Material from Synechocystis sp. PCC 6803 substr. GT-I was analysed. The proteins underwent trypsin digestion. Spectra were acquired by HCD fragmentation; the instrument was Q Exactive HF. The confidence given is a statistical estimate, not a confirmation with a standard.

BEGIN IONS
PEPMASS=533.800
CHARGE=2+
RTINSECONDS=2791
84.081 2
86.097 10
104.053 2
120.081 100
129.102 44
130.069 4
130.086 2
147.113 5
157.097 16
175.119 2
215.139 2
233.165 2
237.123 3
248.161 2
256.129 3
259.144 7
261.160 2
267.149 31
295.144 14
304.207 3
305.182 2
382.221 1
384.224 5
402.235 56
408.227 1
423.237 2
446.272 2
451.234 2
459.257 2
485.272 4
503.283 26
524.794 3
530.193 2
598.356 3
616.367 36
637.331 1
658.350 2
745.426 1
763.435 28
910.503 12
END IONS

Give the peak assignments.
120.081 = immonium F | 402.235 = y4 | 129.102 = a2 | 616.367 = y6 | 267.149 = FF-28 internal | 763.435 = y7 | 503.283 = y5 | 157.097 = b2 | 295.144 = FF internal | 910.503 = y8 | 86.097 = immonium L/I | 384.224 = y4-18 | 147.113 = y1 | 485.272 = y5-18 | 598.356 = y6-18 | 524.794 = parent-18^2+ | 256.129 = TPG internal | 233.165 = FI-28 internal | 248.161 = y2 | 459.257 = FITP internal | 261.160 = FI internal | 305.182 = y3 | 84.081 = immonium K-17 | 130.086 = y1-17 | 215.139 = IT internal | 451.234 = b4 | 423.237 = a4 | 408.227 = FFI internal | 745.426 = y7-18 | 382.221 = y7^2+

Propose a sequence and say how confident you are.
- GVFFITPGTK: 99%

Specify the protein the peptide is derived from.
Large ribosomal subunit assembly factor BipA (bipA, P72749), residues 507 to 516.